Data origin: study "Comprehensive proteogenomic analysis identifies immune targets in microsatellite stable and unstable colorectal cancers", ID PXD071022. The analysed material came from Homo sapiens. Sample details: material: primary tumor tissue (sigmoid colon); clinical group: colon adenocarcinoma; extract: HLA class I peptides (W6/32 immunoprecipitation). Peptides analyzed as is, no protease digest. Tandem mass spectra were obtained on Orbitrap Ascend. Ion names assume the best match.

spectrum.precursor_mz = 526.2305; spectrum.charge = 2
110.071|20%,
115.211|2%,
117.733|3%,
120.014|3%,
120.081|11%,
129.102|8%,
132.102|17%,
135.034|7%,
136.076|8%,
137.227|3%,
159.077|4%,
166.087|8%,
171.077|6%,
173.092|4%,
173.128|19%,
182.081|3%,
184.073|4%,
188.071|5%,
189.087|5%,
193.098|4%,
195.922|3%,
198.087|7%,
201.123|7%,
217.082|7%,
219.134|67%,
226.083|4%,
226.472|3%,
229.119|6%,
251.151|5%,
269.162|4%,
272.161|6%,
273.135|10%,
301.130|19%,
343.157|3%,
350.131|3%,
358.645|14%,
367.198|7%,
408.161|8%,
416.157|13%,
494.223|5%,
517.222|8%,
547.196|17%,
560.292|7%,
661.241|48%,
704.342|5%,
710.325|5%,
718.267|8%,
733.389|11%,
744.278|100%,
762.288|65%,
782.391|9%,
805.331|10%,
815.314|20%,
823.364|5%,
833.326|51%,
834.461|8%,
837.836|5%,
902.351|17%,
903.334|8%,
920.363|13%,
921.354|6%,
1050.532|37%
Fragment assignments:
110.071 immonium H
132.102 y1
136.076 immonium Y
159.077 int(AS)
173.092 int(TA)
201.123 y2-H2O
219.134 y2
272.161 y3-H2O
273.135 a2
301.130 b2
408.161 b7-H2O 2+
416.157 b3
517.222 precursor-H2O 2+
547.196 b4
661.241 b5
744.278 b6-H2O
762.288 b6
805.331 a7
815.314 b7-H2O
833.326 b7
902.351 b8-H2O
903.334 b8-NH3
920.363 b8
Call: HYDMNTASL (99%)
PTMs: none
Share of listed intensity explained: 67%
Backbone bonds with an ion: 7 of 8
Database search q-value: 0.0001
From protein: Glucocorticoid receptor (NR3C1, P04150)
Observed mass: 1050.446 Da